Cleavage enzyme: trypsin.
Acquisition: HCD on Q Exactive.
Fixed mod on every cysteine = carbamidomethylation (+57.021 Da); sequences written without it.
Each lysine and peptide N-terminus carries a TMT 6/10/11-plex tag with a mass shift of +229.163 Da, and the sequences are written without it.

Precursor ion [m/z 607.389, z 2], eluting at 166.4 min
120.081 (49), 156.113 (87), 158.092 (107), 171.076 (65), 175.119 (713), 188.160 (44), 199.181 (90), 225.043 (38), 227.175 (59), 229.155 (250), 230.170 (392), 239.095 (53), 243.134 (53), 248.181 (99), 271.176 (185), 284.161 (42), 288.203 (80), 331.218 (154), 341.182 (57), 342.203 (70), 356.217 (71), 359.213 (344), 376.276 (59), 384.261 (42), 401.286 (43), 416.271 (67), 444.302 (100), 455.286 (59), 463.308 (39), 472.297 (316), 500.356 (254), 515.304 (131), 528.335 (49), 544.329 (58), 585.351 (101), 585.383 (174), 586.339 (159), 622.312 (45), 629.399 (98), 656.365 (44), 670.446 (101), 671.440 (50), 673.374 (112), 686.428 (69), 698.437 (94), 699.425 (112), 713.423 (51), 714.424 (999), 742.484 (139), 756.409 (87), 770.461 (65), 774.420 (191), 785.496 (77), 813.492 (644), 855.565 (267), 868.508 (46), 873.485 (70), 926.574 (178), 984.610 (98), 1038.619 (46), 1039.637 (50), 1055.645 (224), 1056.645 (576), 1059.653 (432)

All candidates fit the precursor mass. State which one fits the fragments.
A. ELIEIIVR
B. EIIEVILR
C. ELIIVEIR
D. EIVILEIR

Pick B, EIIEVILR. Matched b and y ions by option: 9 for A, 13 for B, 9 for C and 7 for D.

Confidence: 0.99
Matched peaks: 158.092 -> y1-NH3; 175.119 -> y1; 199.181 -> int. II-CO; 227.175 -> int. II; 230.170 -> cleaved tag; 243.134 -> int. IE; 271.176 -> y2-NH3; 288.203 -> y2; 331.218 -> a1; 342.203 -> int. IEV; 356.217 -> int. IIE; 359.213 -> b1; 384.261 -> y3-NH3; 401.286 -> y3; 444.302 -> a2; 455.286 -> int. IIEV; 472.297 -> b2; 500.356 -> y4; 585.383 -> b3; 629.399 -> y5; 686.428 -> a4; 714.424 -> b4; 742.484 -> y6; 785.496 -> a5; 813.492 -> b5; 855.565 -> y7; 926.574 -> b6
Probably co-isolated: AVDALAALQDFYHR [z=3] - 515.304 -> b3; 586.339 -> b4; 622.312 -> y4; 699.425 -> b5; 770.461 -> b6